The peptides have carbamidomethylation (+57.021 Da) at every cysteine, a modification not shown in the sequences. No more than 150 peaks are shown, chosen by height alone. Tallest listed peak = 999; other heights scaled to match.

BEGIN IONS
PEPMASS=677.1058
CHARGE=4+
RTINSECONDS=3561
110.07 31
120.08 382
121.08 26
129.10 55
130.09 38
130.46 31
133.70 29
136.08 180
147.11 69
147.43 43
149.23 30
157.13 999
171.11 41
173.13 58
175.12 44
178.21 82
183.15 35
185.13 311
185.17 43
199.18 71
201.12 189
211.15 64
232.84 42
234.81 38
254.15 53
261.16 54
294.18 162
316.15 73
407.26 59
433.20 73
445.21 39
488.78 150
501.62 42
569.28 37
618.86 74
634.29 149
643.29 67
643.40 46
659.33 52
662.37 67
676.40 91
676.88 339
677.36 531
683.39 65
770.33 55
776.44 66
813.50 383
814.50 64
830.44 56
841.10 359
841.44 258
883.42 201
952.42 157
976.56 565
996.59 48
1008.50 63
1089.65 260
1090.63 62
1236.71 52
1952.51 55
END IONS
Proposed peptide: ALGTAAHNM(ox)AISLDSFLYGLHVLFK 99%
Calculated monoisotopic mass: 2704.4047 Da | Error: -3.9 ppm | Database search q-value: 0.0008 | Order not fixed by the main ion series: A1-L2, G3-M9, A10-S12, L13-D14, G19-L20, H21-V22
Matched peaks: 157.13 -> a2, 976.56 -> y8, 813.50 -> y7, 120.08 -> immonium F, 841.10 -> y23^3+, 185.13 -> b2, 1089.65 -> y9, 841.44 -> y23^3+ isotope, 883.42 -> b9, 201.12 -> IS internal, 136.08 -> immonium Y, 294.18 -> y2, 488.78 -> y8^2+, 618.86 -> y10^2+, 316.15 -> SLD internal, 433.20 -> b9-H2O^2+, 147.11 -> y1, 662.37 -> y11^2+, 776.44 -> y13^2+, 814.50 -> y7 isotope, 407.26 -> y3, 173.13 -> IS-CO internal, 129.10 -> y1-H2O, 261.16 -> FL internal, 1236.71 -> y10, 643.40 -> y5, 171.11 -> LG internal, 130.09 -> y1-NH3, 569.28 -> b12-NH3^2+, 110.07 -> immonium H, 121.08 -> immonium F isotope

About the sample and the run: Conditions of this sample: run type: standard; material: synthetic tryptic peptide pool. Instrument = Orbitrap Fusion ETD; fragmentation = HCD. The sample consists of synthetic peptides.